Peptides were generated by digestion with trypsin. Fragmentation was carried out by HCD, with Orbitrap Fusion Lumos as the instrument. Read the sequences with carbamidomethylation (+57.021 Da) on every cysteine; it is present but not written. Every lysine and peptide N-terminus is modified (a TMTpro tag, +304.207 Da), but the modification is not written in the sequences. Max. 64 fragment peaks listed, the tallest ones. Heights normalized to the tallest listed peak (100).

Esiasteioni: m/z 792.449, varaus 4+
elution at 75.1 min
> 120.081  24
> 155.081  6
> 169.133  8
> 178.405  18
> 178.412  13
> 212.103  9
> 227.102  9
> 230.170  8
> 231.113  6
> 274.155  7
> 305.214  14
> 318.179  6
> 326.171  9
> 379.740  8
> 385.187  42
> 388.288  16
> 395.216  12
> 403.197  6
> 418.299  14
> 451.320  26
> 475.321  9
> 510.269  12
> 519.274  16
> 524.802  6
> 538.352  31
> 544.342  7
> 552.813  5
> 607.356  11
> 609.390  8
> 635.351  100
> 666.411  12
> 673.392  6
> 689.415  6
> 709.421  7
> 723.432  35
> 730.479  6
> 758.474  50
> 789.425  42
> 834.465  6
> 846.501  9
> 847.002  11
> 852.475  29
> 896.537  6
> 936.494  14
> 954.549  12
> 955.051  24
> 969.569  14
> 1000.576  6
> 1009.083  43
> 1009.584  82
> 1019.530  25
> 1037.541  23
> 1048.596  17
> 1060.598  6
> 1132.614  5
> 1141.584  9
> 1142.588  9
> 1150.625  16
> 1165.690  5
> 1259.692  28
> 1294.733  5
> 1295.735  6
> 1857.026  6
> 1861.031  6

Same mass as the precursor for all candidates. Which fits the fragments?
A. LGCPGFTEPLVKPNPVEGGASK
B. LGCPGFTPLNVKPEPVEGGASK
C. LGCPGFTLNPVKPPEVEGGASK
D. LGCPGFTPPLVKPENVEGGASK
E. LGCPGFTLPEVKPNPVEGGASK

Best fit: E

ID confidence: 99%
Matched peaks:
ion	m/z
imm F	120.081
PG internal	155.081
PN internal	212.103
PE internal	227.102
cleaved tag	305.214
PEV internal	326.171
PGFT internal	403.197
b1	418.299
y1	451.320
b2	475.321
y8^2+	524.802
y2	538.352
a3	607.356
y3	609.390
b3	635.351
y4	666.411
y5	723.432
PEVK internal	758.474
b5	789.425
y6-18	834.465
y11^2+	846.501
y11^2+ 13C	847.002
y6	852.475
b6	936.494
b12^2+	954.549
b12^2+ 13C	955.051
PEVKPN internal	969.569
y14-17^2+	1000.576
y14^2+	1009.083
y14^2+ 13C	1009.584
b7-18	1019.530
b7	1037.541
y8	1048.596
b8-18	1132.614
b8	1150.625
y10	1259.692